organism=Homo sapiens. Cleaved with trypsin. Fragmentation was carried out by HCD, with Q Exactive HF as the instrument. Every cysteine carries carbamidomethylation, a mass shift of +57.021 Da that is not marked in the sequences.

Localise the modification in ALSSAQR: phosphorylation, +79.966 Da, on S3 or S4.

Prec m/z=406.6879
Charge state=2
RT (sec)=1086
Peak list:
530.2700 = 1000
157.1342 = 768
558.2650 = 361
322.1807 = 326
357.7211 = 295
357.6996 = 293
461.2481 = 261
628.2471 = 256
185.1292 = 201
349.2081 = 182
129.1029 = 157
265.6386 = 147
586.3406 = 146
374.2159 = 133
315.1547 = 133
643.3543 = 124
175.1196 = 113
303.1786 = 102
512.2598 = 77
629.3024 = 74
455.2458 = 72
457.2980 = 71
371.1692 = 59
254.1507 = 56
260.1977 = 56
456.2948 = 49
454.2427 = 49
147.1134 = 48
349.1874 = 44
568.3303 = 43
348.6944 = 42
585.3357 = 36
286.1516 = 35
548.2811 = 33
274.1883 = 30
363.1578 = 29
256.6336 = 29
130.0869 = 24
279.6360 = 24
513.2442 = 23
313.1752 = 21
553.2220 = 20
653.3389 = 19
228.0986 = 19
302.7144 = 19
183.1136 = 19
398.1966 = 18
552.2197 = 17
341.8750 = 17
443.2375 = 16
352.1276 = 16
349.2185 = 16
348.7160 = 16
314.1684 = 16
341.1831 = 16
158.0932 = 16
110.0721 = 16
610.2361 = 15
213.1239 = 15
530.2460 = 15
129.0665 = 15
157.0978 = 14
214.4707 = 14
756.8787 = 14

Localization to S3 is in line with b3+ at 352.1276 and y4+ at 461.2481; localization to S4 is not. The modified site is S3, giving ALS(ph)SAQR.

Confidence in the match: near certain
Annotated peaks:
a2+ 157.1342
y1-NH3+ 158.0932
y1+ 175.1196
b2+ 185.1292
b3-H3PO4+ 254.1507
y5-H3PO4++ 265.6386
y2-NH3+ 286.1516
y2+ 303.1786
y6-H3PO4++ 322.1807
b4-H3PO4+ 341.1831
b3+ 352.1276
precursor-H3PO4++ 357.6996
y6++ 371.1692
y3+ 374.2159
y4-H2O+ 443.2375
y4+ 461.2481
y5-H3PO4+ 530.2700
y5-H2O+ 610.2361
y5+ 628.2471
y6-H3PO4+ 643.3543